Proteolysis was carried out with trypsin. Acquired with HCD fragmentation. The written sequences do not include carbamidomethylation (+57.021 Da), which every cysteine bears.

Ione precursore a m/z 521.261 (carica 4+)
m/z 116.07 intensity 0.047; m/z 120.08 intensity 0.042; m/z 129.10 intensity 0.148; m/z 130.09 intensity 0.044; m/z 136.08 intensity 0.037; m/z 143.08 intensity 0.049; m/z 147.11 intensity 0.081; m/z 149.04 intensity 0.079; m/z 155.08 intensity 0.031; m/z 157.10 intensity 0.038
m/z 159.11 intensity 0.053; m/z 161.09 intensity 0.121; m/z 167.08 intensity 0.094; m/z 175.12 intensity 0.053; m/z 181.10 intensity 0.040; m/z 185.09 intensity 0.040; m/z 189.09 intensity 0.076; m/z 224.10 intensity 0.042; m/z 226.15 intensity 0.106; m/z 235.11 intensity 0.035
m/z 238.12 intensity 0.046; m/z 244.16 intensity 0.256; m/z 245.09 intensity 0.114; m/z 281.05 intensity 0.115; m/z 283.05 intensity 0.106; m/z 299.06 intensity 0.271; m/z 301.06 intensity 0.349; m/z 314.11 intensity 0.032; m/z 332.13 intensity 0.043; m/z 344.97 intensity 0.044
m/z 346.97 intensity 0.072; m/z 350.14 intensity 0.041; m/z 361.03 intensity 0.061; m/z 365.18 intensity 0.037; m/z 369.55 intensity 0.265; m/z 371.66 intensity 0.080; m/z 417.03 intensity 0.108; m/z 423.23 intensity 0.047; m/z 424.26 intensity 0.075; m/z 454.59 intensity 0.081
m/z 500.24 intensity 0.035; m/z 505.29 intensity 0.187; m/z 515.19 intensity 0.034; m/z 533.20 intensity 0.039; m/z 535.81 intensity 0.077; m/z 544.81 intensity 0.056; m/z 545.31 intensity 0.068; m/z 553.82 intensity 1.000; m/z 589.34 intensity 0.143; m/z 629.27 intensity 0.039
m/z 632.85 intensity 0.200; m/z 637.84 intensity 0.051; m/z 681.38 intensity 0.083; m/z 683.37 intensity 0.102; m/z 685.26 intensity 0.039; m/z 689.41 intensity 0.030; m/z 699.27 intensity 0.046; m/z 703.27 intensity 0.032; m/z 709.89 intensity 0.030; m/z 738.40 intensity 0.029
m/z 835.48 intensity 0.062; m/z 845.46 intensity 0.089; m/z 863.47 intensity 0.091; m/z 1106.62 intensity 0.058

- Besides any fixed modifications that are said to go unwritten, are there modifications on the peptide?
  Yes, this peptide has oxidation on M4.

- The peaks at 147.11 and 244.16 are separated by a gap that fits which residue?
  The difference is 97.05, which corresponds to proline (P), residue mass 97.05.

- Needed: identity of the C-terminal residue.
  Lysine [K].

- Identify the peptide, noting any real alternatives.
  1. TSPM(ox)SSGGPSAPGLRPPASSPK (confident)

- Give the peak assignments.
  553.82: y11^2
369.55: y11^3
244.16: y2
632.85: y13^2
505.29: y10^2
129.10: y1-18
589.34: y12^2
161.09: a2
245.09: internal PM(ox)
226.15: y2-18
683.37: y7
167.08: internal SP-18
681.38: y14^2
147.11: y1
454.59: y14^3
189.09: b2
424.26: internal PGLR
545.31: y11-17^2
1106.62: y11
544.81: y11-18^2
130.09: y1-17
332.13: internal SPM(ox)
185.09: internal SP
533.20: internal PM(ox)SSGG
157.10: y3-18^2
314.11: internal SPM(ox)-18
703.27: b8-18
155.08: internal GP
709.89: y15^2
738.40: y16^2

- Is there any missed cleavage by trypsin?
  Zero.